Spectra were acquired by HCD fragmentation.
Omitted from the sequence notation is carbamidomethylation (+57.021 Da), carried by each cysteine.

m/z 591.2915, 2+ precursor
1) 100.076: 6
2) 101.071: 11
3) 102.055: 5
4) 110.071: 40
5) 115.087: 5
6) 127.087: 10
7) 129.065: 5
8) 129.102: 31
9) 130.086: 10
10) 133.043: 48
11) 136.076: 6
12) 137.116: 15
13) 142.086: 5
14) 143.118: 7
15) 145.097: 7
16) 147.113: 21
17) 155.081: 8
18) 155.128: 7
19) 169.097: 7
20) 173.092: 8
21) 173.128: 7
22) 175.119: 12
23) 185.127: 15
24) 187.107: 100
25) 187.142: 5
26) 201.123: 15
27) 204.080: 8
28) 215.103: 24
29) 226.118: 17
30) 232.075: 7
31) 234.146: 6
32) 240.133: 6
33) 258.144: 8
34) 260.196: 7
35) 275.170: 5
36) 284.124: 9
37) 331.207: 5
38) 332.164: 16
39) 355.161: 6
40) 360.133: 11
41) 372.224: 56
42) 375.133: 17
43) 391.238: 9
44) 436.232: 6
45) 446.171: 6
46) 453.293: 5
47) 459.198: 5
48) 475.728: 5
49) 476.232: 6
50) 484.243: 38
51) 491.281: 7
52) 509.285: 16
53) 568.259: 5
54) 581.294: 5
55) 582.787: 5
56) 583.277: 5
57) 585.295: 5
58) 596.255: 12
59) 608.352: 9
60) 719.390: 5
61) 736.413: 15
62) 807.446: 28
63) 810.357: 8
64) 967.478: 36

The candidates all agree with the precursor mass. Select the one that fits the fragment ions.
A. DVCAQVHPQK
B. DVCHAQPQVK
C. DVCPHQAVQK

A. Matching the b and y ions to the spectrum gives 13 for A, 6 for B and 7 for C.

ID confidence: 99%
Explained peaks: 187.107 a2+, 372.224 y3+, 133.043 C(cam) immonium, 110.071 H immonium, 484.243 y8++, 967.478 y8+, 129.102 y1-H2O+, 807.446 y7+, 215.103 b2+, 147.113 y1+, 226.118 int(PQ), 375.133 b3+, 509.285 y4+, 736.413 y6+, 101.071 Q immonium, 360.133 int(CAQ), 130.086 y1-NH3+, 608.352 y5+, 204.080 int(CA-CO), 258.144 y2-NH3+, 810.357 b7+, 232.075 int(CA), 436.232 int(AQVH), 446.171 b4+, 719.390 y6-NH3+, 475.728 y8-NH3++, 275.170 y2+